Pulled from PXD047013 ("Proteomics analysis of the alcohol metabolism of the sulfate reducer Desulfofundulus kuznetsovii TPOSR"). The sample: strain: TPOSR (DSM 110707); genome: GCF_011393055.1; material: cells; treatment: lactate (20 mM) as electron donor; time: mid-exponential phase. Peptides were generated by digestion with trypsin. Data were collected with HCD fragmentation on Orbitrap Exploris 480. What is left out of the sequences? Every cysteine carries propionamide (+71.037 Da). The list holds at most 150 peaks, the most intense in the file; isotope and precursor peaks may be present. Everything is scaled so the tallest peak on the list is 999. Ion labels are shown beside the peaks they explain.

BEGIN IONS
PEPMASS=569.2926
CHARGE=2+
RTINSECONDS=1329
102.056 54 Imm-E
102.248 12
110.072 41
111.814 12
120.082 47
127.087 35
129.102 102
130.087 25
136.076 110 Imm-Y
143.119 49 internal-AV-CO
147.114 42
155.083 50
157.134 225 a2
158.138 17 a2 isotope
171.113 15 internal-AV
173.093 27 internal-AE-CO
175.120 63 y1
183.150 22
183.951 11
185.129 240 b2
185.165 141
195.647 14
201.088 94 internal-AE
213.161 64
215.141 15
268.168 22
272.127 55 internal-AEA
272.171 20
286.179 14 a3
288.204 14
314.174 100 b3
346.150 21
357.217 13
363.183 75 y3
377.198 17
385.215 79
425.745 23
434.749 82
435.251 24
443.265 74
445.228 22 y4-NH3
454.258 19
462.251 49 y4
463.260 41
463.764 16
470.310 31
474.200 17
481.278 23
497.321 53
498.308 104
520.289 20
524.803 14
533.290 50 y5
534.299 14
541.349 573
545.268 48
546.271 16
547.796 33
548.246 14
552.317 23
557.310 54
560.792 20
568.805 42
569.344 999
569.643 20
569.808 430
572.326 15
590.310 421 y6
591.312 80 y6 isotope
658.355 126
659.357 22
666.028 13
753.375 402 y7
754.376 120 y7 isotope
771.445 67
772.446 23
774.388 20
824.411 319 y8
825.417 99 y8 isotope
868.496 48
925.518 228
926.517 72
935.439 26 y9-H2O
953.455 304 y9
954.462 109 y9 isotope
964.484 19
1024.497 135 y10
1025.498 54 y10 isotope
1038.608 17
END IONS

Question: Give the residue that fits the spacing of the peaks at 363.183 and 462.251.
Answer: It works out to 99.068, which fits valine (V) (residue mass 99.068).

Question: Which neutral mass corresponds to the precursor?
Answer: (m/z − 1.00728) × 2 = 1136.571 Da.

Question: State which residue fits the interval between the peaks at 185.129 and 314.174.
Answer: The spacing of 129.045 matches glutamate (E), whose residue mass is 129.043.

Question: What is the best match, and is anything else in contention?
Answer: LAEAYGAVGMR
Certainty: near certain

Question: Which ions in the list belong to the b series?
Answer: b2 and b3.

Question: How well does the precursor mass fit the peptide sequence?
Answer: Calc. m/z 569.2897, error +5.1 ppm.

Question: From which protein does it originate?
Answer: Acetolactate synthase (SAMN02745219_01104, A0A1M6E5E3, Desulfofundulus thermosubterraneus), residues 494 to 504.

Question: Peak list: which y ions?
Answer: y1, y3, y4, y5, y6, y7, y8, y9 and y10.